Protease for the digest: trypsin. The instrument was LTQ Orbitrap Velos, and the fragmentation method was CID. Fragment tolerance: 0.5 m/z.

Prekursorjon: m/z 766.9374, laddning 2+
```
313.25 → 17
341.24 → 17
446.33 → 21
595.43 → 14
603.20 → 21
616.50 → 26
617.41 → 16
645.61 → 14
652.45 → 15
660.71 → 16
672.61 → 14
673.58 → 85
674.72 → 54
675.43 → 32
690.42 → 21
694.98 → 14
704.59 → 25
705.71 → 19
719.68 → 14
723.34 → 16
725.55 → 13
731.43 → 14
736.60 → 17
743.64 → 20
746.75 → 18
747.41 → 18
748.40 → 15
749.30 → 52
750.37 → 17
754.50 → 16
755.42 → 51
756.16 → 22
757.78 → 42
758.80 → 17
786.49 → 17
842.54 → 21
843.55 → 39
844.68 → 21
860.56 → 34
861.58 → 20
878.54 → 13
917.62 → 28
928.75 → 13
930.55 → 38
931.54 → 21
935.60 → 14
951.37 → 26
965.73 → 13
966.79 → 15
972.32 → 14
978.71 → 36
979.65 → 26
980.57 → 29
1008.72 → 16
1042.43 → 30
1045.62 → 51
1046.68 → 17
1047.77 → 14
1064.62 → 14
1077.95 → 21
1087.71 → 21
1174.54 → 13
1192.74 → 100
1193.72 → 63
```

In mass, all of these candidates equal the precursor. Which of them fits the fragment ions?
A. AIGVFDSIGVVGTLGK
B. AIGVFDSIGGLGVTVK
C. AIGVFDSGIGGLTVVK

Answer: C (AIGVFDSGIGGLTVVK). Series b and y, matched ions: 11 for A, 15 for B and 17 for C.

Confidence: 99%
Peaks accounted for: {"a(4)": 313.25, "b(4)": 341.24, "y(4)": 446.33, "b(6)": 603.20, "y(6)": 616.50, "y(7)": 673.58, "b(7)": 690.42, "b(8)": 747.41, "precursor-18^2": 757.78, "y(8)": 786.49, "b(9)-18": 842.54, "y(9)": 843.55, "y(9) iso1": 844.68, "b(9)": 860.56, "b(9) iso1": 861.58, "b(10)": 917.62, "y(10)": 930.55, "y(10) iso1": 931.54, "y(11)": 1045.62, "y(11) iso1": 1046.68, "b(12)": 1087.71, "y(12)": 1192.74, "y(12) iso1": 1193.72}